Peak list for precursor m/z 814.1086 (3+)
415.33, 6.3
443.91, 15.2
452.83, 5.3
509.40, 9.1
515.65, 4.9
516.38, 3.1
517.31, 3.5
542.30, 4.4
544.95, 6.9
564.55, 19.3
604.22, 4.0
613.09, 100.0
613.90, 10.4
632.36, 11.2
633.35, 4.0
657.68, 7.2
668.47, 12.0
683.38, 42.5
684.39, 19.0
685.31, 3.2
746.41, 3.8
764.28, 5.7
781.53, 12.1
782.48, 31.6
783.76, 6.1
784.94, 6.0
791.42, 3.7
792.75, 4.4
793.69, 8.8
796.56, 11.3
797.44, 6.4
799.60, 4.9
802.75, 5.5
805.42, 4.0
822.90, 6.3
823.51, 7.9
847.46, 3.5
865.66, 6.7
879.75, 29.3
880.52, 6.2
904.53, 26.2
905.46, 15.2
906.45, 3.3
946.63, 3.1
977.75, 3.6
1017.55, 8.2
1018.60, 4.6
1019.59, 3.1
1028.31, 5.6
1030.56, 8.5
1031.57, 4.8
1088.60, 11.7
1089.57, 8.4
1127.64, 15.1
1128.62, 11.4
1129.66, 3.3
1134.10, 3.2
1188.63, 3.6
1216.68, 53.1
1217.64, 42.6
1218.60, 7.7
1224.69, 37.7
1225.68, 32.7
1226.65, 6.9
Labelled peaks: {"y6": 683.38, "y7": 796.56, "y9": 1030.56, "y10": 1127.64, "y10^2": 564.55, "y11": 1224.69, "y11^2": 613.09, "b3": 517.31, "b4": 632.36, "b5": 746.41, "b6": 847.46, "b7": 904.53, "b8": 1017.55, "b8^2": 509.40, "b9": 1088.60, "b10": 1216.68, "b14^2": 822.90, "b15^2": 879.75, "b17^2": 977.75, "b18^2": 1028.31, "b4 13C": 633.35, "y6 13C": 684.39, "b7 13C": 905.46, "b8 13C": 1018.60, "y9 13C": 1031.57, "b9 13C": 1089.57, "y10 13C": 1128.62, "b10 13C": 1217.64, "y11 13C": 1225.68}
Assignment: (+229.16)-STVDNTGLAQPPPHIPVTPNR (prob. 99%)
Monoisotopic mass: 2439.3073 Da
Precursor error: -1.4 ppm
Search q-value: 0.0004
From protein: Tensin-3 (Tns3, Q5SSZ5)
Species: Mus musculus
Stretches of unproven order: S1-V3, P13-H14, P16-V17, P19-R21

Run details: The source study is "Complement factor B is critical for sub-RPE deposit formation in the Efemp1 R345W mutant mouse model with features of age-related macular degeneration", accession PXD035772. The specimen is from Mus musculus. The peptides result from digestion with trypsin. Instrument = Orbitrap Fusion Lumos; fragmentation = CID. Fragment masses are of low resolution, good to about 0.5 m/z.